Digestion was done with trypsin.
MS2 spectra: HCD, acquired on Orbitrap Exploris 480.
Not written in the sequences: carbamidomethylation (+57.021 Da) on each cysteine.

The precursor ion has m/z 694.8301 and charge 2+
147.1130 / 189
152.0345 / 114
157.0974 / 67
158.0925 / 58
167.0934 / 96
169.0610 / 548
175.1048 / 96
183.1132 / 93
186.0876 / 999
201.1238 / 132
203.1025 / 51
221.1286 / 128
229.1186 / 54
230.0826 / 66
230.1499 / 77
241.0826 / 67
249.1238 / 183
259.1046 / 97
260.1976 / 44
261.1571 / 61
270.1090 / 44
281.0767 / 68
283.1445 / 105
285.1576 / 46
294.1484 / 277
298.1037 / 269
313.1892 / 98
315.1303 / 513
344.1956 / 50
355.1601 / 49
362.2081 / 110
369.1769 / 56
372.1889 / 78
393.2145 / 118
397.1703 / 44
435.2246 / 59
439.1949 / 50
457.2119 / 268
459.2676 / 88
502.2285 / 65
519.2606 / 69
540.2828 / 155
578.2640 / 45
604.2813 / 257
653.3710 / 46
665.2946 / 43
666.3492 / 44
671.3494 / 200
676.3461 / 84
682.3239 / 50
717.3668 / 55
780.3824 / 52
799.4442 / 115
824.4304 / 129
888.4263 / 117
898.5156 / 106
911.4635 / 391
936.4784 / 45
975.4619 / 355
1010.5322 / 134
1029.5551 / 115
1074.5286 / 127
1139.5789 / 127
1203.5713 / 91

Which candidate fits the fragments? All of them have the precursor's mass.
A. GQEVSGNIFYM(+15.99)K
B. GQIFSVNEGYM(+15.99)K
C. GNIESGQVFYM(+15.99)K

A, which is GQEVSGNIFYM(+15.99)K. b and y ions matched in the spectrum: 11 for A, 5 for B and 7 for C.

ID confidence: 99%
Peak labels: b2 at 186.0876, b2-NH3 at 169.0610, b3 at 315.1303, y8-CH4SO at 911.4635, y8 at 975.4619, y2 at 294.1484, b3-NH3 at 298.1037, y3 at 457.2119, y4 at 604.2813, y1 at 147.1130, y4-CH4SO at 540.2828, y9-CH4SO at 1010.5322, internal EV-CO at 201.1238, y7-CH4SO at 824.4304, y9 at 1074.5286, y10-CH4SO at 1139.5789, y3-CH4SO at 393.2145, y7 at 888.4263, internal SGN at 259.1046, y10 at 1203.5713, internal SGNI at 372.1889, y2-CH4SO at 230.1499, a2 at 158.0925, y5 at 717.3668, internal EV at 229.1186, internal GNI at 285.1576, y5-CH4SO at 653.3710, b4-NH3 at 397.1703